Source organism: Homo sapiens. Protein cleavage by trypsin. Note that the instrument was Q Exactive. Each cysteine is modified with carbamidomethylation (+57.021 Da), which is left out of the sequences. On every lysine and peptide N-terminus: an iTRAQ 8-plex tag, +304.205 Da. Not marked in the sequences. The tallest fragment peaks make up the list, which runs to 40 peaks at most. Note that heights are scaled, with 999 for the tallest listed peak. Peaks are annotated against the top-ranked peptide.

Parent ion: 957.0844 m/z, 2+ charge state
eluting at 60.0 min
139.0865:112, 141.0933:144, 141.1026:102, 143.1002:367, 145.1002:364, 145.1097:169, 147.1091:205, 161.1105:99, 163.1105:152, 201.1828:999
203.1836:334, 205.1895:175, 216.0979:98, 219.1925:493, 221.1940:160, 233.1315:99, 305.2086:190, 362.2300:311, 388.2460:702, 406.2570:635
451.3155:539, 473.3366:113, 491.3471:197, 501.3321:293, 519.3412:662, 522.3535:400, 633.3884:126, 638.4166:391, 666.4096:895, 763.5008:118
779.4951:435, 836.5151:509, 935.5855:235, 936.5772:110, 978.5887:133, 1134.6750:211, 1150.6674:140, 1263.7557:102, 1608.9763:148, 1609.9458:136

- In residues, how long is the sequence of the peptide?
  Residue count: 12.

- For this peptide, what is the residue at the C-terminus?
  K, that is, lysine.

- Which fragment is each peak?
  y1 (451.3155), y2 (522.3535), y4 (763.5008), y6 (978.5887), y8 (1134.6750), b1 (406.2570), b2 (519.3412), b3 (666.4096), b4 (779.4951), b5 (836.5151), b6 (935.5855), b8 (1150.6674), b9 (1263.7557), y3-NH3 (633.3884), b2-H2O (501.3321), a2 (491.3471), a3 (638.4166), int. TN (216.0979)

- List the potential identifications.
  TLFLGVTNLQAK
Assignment confidence: confident

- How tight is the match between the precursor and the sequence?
  The theoretical m/z is 957.0876, which gives an error of -3.4 ppm.

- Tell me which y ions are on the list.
  y1, y2, y4, y6 and y8.

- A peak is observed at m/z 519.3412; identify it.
  What appears at m/z 519.3412 is b2, namely the first 2 residues (TL), charge 1+.